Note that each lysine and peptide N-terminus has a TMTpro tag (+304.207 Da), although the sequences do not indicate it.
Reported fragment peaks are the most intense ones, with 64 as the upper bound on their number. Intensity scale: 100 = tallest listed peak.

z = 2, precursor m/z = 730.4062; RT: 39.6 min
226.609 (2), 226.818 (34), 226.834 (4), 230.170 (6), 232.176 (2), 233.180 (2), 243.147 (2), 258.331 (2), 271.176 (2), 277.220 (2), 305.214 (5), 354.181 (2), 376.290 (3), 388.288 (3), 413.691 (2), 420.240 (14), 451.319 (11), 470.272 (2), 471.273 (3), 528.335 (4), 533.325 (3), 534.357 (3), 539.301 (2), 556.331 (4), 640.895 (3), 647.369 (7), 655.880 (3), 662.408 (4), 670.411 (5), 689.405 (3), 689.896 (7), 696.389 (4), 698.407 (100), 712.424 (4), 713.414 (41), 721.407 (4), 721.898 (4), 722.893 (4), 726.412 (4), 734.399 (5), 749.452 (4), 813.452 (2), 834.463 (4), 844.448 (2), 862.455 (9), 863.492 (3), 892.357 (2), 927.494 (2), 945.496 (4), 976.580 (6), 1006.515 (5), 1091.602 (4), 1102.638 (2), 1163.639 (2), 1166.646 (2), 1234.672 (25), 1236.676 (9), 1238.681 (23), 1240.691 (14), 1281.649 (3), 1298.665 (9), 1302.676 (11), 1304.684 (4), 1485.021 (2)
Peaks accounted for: 451.319 is y1, 726.412 is y3, 813.452 is y4, 927.494 is y5, 420.240 is b1, 533.325 is b2, 647.369 is b3, 734.399 is b4, 862.455 is b5, 534.357 is y2-CH4SO, 749.452 is y4-CH4SO, 863.492 is y5-CH4SO, 976.580 is y6-CH4SO, 844.448 is b5-H2O, 945.496 is b6-CH4SO, 834.463 is a5, 698.407 is p-CH4SO^2, 721.407 is p-H2O^2, 721.898 is p-NH3^2, 305.214 is intact tag
Assignment: DLNSQM[+15.9949]K (highly likely)
PTMs: oxidation on M6
Molecular formula: C49[13C]14H108N12[15N]4O20S
Calculated monoisotopic mass: 1458.7998 Da
Matched intensity: 42%
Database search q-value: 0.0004
Source protein: ATP synthase subunit b (atpF, Q6MGM2)
Residues the ladder does not order: none

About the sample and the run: The sample comes from Bdellovibrio bacteriovorus HD100. Sample details: strain: HD100 and K-12 MG1655; material: cell pellet; genotype: wild type; medium: Ca/HEPES buffer. The sample was digested using trypsin. Mass spectrometer: Orbitrap Fusion Lumos.